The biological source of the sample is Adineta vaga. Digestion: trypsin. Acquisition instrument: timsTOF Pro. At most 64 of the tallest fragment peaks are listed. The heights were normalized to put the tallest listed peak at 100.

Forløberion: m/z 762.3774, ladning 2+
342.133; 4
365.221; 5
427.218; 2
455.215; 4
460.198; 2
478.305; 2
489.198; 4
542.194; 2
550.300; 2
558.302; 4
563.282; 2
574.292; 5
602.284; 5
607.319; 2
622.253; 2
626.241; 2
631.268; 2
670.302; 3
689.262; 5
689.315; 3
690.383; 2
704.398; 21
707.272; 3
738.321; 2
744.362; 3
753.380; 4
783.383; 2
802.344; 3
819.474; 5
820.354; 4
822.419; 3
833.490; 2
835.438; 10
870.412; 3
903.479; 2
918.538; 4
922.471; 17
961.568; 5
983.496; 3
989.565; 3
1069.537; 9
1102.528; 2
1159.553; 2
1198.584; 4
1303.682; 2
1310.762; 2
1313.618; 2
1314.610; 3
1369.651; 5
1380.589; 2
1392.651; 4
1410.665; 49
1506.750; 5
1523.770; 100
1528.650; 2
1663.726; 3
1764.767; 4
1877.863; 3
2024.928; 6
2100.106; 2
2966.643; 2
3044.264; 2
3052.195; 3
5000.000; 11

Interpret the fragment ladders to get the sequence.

Given a precursor m/z of 762.3774 and a charge of 2+, the neutral mass equals 1522.740 Da.

y ions read from the C-terminal end; the starting point is water plus a proton (19.018):
y? 365.221: +346.203 = a gap of unknown composition
y? 478.305: +113.084 = L/I
y? 704.398: +226.093 = tentatively E + P, order unknown
y? 835.438: +131.040 = M
y? 922.471: +87.033 = S
y? 1069.537: +147.066 = F
y? 1198.584: +129.047 = E
y? 1313.618: +115.034 = D
y? 1410.665: +97.047 = P
Delta (MH+ - last y): 113.08 = L/I

The b-ion series, read from the N-terminus, with a start of 1.007 (one proton):
b? 455.215: +454.208 = a gap of unknown composition
b? 602.284: +147.069 = F
b? 689.315: +87.031 = S
b? 820.354: +131.039 = M
b? 1159.553: +339.199 = a gap of unknown composition
Difference between MH+ less water and the last b ion: 346.18 = a gap of unknown composition

Partial sequence: LPDEFSM[226.093 Da]L[346.203 Da]. L stands for leucine or isoleucine, which have the same mass.

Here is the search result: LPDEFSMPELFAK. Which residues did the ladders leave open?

226.093 Da is PE, whose residues add up to 226.095.
346.203 Da is FAK, whose residues add up to 346.200.
Calculated mass 1522.738 Da; observed 1522.740 Da.

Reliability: 99%
Marked peaks: y3 (365.221) | y4 (478.305) | y6 (704.398) | y7 (835.438) | y8 (922.471) | y9 (1069.537) | y10 (1198.584) | y11 (1313.618) | y12 (1410.665) | b4 (455.215) | b5 (602.284) | b6 (689.315) | b7 (820.354) | b10 (1159.553) | y12-H2O (1392.651) | b7-H2O (802.344) | a4 (427.218) | a5 (574.292) | p-H2O^2+ (753.380) | int. PDE (342.133) | int. PDEF (489.198) | int. PDEFSM (707.272) | y11 isotope (1314.610)